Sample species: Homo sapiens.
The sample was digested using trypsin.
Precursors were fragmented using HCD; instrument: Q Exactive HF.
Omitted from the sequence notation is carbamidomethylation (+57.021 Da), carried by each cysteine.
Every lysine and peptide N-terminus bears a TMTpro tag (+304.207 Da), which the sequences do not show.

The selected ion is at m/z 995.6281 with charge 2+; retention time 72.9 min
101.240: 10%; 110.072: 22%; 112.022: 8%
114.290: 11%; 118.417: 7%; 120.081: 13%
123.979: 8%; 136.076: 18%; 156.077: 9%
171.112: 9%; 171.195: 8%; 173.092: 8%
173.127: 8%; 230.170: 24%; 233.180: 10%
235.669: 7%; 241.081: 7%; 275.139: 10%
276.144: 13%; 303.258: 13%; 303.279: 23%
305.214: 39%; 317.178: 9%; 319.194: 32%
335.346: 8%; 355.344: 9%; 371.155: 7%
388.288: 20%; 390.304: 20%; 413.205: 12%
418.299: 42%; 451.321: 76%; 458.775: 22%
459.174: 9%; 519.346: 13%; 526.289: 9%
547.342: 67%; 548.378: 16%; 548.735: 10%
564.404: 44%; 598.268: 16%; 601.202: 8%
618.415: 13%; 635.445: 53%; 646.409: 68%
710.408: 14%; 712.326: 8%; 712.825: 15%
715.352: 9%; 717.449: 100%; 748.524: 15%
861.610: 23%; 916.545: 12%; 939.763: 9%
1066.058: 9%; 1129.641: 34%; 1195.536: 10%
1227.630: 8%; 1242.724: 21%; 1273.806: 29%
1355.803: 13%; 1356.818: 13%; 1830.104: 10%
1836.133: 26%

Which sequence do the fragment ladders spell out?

With m/z 995.6281 and charge 2+, the precursor has a neutral mass of 1989.242 Da.

y ladder, starting at 19.018 for water plus a proton, read from the C-terminus:
y1 451.321: +432.303 = K(+304.21)
y2 564.404: +113.083 = L/I
y3 635.445: +71.041 = A
y4 748.524: +113.079 = L/I
y5 861.610: +113.086 = L/I
y? 1273.806: +412.196 = an unassigned stretch
Remainder from the last y ion to MH+: 716.44 = an unassigned stretch

Here is the b series, read from the N-terminus and starting from a proton (1.007):
b1 418.299: +417.292 = L/I with the terminal +304.21
b2 547.342: +129.043 = E
b3 646.409: +99.067 = V
b4 717.449: +71.040 = A
b? 1129.641: +412.192 = an unassigned stretch
b? 1242.724: +113.083 = L/I
b? 1355.803: +113.079 = L/I
Between the last b ion and the whole peptide (MH+ - H2O): 616.44 = an unassigned stretch

That gives LEVA[412.192]LLALK; these steps do not settle the rest. Any L could be I.

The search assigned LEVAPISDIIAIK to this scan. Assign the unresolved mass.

412.192 = PISD (calculated 412.196)
The whole peptide comes to 1989.237 Da, against 1989.242 measured.

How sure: high, 99%
Peak identities: 717.449 b4, 451.321 y1, 646.409 b3, 547.342 b2, 635.445 y3, 564.404 y2, 418.299 b1, 305.214 tag ion, 1129.641 b8, 1273.806 y9, 861.610 y5, 1242.724 b9, 390.304 a1, 748.524 y4, 1356.818 b10+i, 618.415 a3, 1355.803 b10, 519.346 a2, 413.205 int. PISD, 526.289 int. PISDI, 171.112 int. VA